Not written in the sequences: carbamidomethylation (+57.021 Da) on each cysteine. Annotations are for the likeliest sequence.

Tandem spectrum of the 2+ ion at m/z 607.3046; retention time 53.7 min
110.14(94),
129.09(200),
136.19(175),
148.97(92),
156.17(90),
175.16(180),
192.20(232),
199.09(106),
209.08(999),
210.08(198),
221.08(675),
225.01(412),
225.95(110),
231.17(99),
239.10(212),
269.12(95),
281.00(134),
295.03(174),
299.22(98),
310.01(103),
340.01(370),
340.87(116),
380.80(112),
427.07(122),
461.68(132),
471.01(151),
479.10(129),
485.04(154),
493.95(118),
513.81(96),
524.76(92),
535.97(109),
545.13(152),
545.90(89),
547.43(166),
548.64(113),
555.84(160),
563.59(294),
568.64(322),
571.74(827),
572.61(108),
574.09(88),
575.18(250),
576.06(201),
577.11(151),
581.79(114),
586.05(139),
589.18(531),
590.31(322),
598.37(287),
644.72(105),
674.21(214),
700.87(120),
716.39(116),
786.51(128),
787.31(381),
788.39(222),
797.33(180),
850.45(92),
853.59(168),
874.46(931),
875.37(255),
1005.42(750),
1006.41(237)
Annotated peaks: y1 +R 175.16; y4 +EQL 545.13; y5 +E 674.21; y6 +L 787.31; y7 +S 874.46; y8 +M 1005.42; y9(2+) +H 571.74; b2 +AH 209.08; b3 +M 340.01; b4 +S 427.07; prec-H2O(2+) 598.37; imm(H) 110.14; y6 iso1 788.39; y7 iso1 875.37; y8 iso1 1006.41
Likeliest peptide: AHMSLEEQLR
Estimated confidence: very strong
Explained intensity: 42% | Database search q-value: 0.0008 | Organism: Mus musculus | Observed mass: 1212.595 Da

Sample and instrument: The sample was prepared from Mus musculus. Recorded for this sample: strain: E14 embryonic stem cells; material: nuclear extract; genotype: endogenous N-terminal FLAG-HA-tagged Kat6b; treatment: FLAG affinity purification, bait KAT6B; extract: anti-FLAG pull-down eluate, in-gel trypsin digest. Digestion protease: trypsin. Instrument: Orbitrap Fusion Lumos, HCD. Expect fragment mass errors of up to 0.5 m/z.